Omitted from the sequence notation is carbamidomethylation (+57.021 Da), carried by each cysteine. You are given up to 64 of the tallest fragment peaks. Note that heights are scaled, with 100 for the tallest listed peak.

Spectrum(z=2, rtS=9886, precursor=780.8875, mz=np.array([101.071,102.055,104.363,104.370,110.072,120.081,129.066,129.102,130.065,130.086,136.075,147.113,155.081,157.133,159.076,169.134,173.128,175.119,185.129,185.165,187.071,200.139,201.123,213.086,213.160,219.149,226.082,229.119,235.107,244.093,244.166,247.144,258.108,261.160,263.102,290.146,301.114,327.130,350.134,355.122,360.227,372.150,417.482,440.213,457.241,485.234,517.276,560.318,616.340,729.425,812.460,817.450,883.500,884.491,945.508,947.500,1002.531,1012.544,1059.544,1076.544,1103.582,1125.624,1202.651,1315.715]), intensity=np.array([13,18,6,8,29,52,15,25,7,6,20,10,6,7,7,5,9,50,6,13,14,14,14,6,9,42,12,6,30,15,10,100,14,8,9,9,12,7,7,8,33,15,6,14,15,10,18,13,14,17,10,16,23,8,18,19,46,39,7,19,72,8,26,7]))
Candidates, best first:
1. AGENIEAM[+15.9949]IVNIDR - 99%
Modifications: oxidation on M8 | Theoretical neutral mass: 1559.7614 Da | Mass error: -0.6 ppm | Backbone bonds with an ion: 10 of 13 | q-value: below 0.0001 | Source protein: 30S ribosomal protein S1 (rpsA, A0ABR4RBB5) | Protein positions: 507-520 | Organism: Bordetella bronchiseptica | Order not shown by the fragments: A1-G2, A7-M8, N11-I12
Peak identities: 101.071 a2 | 102.055 imm(E) | 129.066 b2 | 175.119 y1 | 258.108 b3 | 290.146 y2 | 355.122 b4-NH3 | 372.150 b4 | 457.241 a5 | 485.234 b5 | 517.276 y4 | 616.340 y5 | 729.425 y6 | 812.460 y7-CH4SO | 883.500 y8-CH4SO | 947.500 y8 | 1012.544 y9-CH4SO | 1076.544 y9 | 1125.624 y10-CH4SO
Probably mixed in: VFIVTGGASGLGAGTVR/2 at m/z 781.44, with 247.144 b2 | 360.227 b3 | 560.318 y6 | 817.450 y9 | 945.508 y11 | 1002.531 y12 | 1103.582 y13 | 1202.651 y14

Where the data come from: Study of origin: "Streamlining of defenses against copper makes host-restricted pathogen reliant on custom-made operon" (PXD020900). Sample species: Bordetella bronchiseptica. Recorded for this sample: material: cells; medium: Stainer-Scholte medium. The digesting enzyme was trypsin. Acquired on Q Exactive.